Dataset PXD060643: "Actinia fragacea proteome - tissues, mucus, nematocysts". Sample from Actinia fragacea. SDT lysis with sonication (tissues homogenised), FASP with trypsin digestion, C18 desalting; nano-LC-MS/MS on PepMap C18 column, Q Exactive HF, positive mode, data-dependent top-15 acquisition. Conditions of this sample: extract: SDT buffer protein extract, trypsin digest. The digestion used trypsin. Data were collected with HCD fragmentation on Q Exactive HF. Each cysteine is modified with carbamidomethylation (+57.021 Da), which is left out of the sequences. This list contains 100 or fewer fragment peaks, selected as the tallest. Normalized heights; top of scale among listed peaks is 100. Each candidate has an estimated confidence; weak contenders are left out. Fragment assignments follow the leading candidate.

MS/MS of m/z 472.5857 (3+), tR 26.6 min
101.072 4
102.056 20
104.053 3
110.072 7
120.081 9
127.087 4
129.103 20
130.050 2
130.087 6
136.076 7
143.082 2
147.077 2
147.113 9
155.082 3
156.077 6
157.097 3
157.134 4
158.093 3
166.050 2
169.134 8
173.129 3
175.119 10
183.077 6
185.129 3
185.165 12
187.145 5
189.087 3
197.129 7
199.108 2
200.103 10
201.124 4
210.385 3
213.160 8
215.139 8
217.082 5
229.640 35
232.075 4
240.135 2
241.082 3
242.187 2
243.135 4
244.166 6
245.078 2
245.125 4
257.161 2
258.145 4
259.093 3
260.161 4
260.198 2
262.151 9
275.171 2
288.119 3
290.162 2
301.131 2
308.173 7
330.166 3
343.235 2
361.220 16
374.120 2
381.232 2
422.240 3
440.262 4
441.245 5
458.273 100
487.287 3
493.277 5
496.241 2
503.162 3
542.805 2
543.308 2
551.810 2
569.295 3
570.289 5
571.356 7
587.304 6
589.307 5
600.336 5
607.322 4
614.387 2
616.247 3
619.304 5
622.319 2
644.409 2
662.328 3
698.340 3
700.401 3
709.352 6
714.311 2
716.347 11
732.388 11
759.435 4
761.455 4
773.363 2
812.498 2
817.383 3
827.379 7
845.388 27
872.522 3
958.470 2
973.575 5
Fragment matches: none made
Call: no peptide assigned
Measured neutral mass: 1414.735 Da